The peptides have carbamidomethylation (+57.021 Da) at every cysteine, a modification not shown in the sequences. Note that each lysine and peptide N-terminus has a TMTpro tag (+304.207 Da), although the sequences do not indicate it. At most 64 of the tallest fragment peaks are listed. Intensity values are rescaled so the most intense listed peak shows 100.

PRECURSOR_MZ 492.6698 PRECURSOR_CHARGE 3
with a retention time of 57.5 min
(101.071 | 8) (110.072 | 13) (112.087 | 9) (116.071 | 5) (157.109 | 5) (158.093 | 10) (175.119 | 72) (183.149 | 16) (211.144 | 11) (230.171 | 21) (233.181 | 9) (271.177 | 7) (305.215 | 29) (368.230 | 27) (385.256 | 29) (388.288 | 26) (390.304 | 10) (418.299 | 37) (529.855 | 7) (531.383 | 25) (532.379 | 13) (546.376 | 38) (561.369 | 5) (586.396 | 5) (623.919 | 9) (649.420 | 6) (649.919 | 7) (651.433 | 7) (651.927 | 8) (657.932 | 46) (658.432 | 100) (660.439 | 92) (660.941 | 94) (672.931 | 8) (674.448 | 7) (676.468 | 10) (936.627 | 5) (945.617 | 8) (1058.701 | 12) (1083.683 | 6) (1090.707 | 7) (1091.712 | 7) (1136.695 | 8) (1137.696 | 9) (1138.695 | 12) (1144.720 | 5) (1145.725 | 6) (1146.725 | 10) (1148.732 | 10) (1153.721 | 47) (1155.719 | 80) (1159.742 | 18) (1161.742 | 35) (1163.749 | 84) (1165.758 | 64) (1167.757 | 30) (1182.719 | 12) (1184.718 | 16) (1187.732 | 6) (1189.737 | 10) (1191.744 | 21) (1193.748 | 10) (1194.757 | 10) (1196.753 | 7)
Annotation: y1 (175.119), b4^2+ (546.376), b1 (418.299), tag ion (305.215), y3 (385.256), y3-NH3 (368.230), b2 (531.383), y6 (1058.701), a1 (390.304), y1-NH3 (158.093), immonium R-NH3 (112.087), y5 (945.617), immonium Q (101.071), y2-NH3 (271.177), y6^2+ (529.855), y1-H2O (157.109)
Proposed peptide: LLQKPLR
Estimated confidence: high
Monoisotopic mass: 1474.9845 Da | Bond coverage: 4 of 6 | Precursor neutral mass: 1474.988 Da | Stretches of unproven order: Q3-K4, P5-L6

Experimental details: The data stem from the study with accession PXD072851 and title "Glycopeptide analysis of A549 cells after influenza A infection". Experimental condition: organism: Homo sapiens; influenza A virus; strain: A549; material: cells; fraction: F13. Digestion enzyme: trypsin. Fragmentation: HCD.